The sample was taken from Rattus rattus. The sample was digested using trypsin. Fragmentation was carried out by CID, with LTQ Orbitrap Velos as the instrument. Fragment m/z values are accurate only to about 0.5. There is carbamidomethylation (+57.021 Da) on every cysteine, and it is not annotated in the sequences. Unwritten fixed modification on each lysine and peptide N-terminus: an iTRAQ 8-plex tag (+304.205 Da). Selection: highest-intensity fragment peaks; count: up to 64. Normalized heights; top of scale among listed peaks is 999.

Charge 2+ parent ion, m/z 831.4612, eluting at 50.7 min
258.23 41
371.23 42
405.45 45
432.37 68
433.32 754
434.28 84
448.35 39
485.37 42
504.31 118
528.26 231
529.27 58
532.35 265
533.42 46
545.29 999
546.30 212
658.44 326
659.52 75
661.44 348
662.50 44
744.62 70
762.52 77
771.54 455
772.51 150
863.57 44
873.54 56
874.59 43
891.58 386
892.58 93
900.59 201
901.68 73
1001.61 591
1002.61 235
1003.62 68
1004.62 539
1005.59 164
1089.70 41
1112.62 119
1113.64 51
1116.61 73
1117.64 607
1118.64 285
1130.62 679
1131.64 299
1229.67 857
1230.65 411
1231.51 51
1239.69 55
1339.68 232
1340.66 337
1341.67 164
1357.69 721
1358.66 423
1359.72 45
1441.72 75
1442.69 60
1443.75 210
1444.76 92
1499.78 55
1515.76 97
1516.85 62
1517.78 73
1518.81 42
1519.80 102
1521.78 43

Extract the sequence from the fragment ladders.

The 2+ precursor ion, m/z 831.4612, has neutral mass 1660.908 Da.

y ions read from the C-terminal end; the starting point is water plus a proton (19.018):
y ion 448.35: +429.33 = a stretch that the mass alone does not identify
y ion 545.29: +96.94 = P
y ion 658.44: +113.15 = L/I
y ion 771.54: +113.10 = L/I
y ion 900.59: +129.05 = E
y ion 1001.61: +101.02 = T
y ion 1130.62: +129.01 = E
y ion 1229.67: +99.05 = V
Subtract the last y ion from the whole peptide (MH+): 432.25 = Q with the terminal +304.21

For the b series, read from the N-terminus and start from a proton (1.007):
b1 433.32: +432.31 = Q with the terminal +304.21
b2 532.35: +99.03 = V
b3 661.44: +129.09 = E
b4 762.52: +101.08 = T
b5 891.58: +129.06 = E
b6 1004.62: +113.04 = L/I
b7 1117.64: +113.02 = L/I

Reading, N- to C-terminus: QVETELLP[429.33] (unresolved stretches are given as masses). L = Leu or Ile.

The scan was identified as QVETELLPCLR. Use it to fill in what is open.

429.33: C[Carbamidomethyl]LR, 429.216 by calculation
The whole peptide comes to 1660.912 Da, against 1660.908 measured.

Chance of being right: 99%
Peak assignments: y4 = 545.29, y10 = 1229.67, b1 = 433.32, y9 = 1130.62, b7 = 1117.64, y8 = 1001.61, b6 = 1004.62, y6 = 771.54, y10 M+1 = 1230.65, b5 = 891.58, b3 = 661.44, y5 = 658.44, y9 M+1 = 1131.64, b7 M+1 = 1118.64, b2 = 532.35, y8 M+1 = 1002.61, y4-NH3 = 528.26, y4 M+1 = 546.30, y7 = 900.59, b6 M+1 = 1005.59, y6 M+1 = 772.51, y9-H2O = 1112.62, a2 = 504.31, b5 M+1 = 892.58, b1 M+1 = 434.28, b4 = 762.52, y5 M+1 = 659.52, y7 M+1 = 901.68, b4-H2O = 744.62, y4-NH3 M+1 = 529.27, b5-H2O = 873.54, b2 M+1 = 533.42, a1 = 405.45, a5 = 863.57, b3 M+1 = 662.50, a7 = 1089.70, y3 = 448.35